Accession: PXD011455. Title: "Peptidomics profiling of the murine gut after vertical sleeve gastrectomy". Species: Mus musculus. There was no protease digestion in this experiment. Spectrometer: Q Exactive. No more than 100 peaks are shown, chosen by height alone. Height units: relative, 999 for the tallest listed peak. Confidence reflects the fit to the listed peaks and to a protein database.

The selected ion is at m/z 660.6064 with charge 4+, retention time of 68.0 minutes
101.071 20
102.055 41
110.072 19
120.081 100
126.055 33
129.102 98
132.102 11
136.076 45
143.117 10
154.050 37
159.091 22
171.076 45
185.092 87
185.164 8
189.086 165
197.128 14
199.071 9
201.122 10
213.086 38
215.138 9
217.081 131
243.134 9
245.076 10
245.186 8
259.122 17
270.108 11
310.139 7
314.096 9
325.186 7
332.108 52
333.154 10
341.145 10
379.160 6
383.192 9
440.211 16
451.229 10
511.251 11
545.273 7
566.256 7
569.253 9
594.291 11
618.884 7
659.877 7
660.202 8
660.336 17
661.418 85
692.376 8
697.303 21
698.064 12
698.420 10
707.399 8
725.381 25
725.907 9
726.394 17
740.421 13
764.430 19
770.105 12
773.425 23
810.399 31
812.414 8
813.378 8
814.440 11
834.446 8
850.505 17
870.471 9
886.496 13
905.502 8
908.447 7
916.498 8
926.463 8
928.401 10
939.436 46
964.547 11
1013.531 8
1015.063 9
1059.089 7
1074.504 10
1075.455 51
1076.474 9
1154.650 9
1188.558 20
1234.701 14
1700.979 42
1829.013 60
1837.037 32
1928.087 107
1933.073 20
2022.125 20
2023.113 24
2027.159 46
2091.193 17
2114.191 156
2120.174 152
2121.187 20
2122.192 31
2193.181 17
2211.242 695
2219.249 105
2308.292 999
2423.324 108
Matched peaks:
102.06: imm(E)
159.09: imm(W)
185.09: internal-PS
189.09: a2
197.13: internal-TL-H2O
199.07: b2-H2O
213.09: internal-DP
215.14: internal-TL
217.08: b2
243.13: internal-LE
245.08: internal-ED
310.14: internal-DPP
314.10: b3-H2O
332.11: b3
770.11: y20³⁺
773.43: y6
964.55: y16²⁺
1154.65: y20²⁺
1829.01: y15
1928.09: y16
2027.16: y17
2114.19: y18
2211.24: y19
2308.29: y20
2423.32: y21
Top hit: SEDPPSVVEVRKLESTLIREWVA [90%]
Monoisotopic mass: 2638.3966 Da; Share of listed intensity explained: 63%; Cleavages seen: 8 of 22; From protein: Dipeptidyl peptidase 2 (Dpp7, Q9ET22); Position in protein: 462-484; Organism: Mus musculus; Precursor neutral mass: 2638.396 Da; Order taken from the database: S1-E2, E9-L17, I18-A23